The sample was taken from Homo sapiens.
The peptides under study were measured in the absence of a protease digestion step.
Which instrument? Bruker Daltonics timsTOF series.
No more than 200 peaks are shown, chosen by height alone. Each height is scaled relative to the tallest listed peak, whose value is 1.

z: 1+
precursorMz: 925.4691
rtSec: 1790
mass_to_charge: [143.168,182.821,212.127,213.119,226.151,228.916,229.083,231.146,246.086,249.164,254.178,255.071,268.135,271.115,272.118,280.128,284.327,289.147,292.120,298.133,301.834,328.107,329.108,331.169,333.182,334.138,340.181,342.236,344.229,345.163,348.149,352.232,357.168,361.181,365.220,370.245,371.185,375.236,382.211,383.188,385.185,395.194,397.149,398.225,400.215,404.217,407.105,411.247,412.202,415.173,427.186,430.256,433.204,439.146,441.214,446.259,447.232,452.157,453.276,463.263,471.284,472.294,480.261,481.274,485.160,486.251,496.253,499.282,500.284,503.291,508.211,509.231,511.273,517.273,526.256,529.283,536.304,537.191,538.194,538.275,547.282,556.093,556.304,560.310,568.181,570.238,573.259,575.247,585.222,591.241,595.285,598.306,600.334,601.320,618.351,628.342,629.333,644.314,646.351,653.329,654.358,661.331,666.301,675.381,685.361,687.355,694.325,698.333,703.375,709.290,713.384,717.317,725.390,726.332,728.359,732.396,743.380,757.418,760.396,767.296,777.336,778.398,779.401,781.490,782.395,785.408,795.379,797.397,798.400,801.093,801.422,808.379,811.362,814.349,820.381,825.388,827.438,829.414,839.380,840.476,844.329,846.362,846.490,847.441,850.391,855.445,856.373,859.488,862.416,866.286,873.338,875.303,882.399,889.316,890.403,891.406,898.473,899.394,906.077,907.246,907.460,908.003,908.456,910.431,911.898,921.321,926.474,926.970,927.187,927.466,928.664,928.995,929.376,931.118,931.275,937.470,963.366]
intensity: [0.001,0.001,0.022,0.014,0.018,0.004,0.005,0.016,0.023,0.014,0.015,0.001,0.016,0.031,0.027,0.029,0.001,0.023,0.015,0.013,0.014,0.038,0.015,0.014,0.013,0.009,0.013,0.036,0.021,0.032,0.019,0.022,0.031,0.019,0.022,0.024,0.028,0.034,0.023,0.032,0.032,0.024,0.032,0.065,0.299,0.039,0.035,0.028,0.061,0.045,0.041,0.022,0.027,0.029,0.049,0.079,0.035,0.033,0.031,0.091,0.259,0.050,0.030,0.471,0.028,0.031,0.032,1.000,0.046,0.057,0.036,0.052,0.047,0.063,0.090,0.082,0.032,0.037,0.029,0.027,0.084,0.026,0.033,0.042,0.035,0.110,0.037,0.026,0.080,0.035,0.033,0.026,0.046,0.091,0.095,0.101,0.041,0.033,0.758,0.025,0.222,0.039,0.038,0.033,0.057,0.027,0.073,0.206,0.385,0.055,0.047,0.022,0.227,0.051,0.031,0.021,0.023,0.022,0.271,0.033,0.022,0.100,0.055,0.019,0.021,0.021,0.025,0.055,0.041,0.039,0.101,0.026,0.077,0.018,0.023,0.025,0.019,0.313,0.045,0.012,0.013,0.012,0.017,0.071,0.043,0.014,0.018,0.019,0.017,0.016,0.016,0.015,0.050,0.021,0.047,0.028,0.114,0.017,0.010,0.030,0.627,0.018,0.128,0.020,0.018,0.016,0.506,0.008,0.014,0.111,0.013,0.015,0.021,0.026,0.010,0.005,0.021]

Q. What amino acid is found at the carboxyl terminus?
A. Phenylalanine, written F.

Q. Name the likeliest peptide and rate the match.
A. EAAKVFGGF
Match probability: 0.99

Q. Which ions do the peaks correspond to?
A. 280.128 -> y(3) | 361.181 -> internal-VFGG | 370.245 -> internal-AAKV | 375.236 -> internal-KVF | 382.211 -> b(4)-H2O | 383.188 -> b(4)-NH3 | 400.215 -> b(4) | 427.186 -> y(4) | 471.284 -> a(5) | 472.294 -> a(5) M+1 | 481.274 -> b(5)-H2O | 499.282 -> b(5) | 500.284 -> b(5) M+1 | 526.256 -> y(5) | 618.351 -> a(6) | 628.342 -> b(6)-H2O | 629.333 -> b(6)-NH3 | 646.351 -> b(6) | 654.358 -> y(6) | 675.381 -> a(7) | 685.361 -> b(7)-H2O | 703.375 -> b(7) | 725.390 -> y(7) | 732.396 -> a(8) | 743.380 -> b(8)-NH3 | 760.396 -> b(8) | 907.460 -> prec-H2O | 908.456 -> prec-H2O M+1

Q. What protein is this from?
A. Transcription factor HES-1 (HES1, Q14469), residues 211 to 219.

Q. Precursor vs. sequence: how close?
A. The m/z calculates to 925.4778, so the error is -9.4 ppm.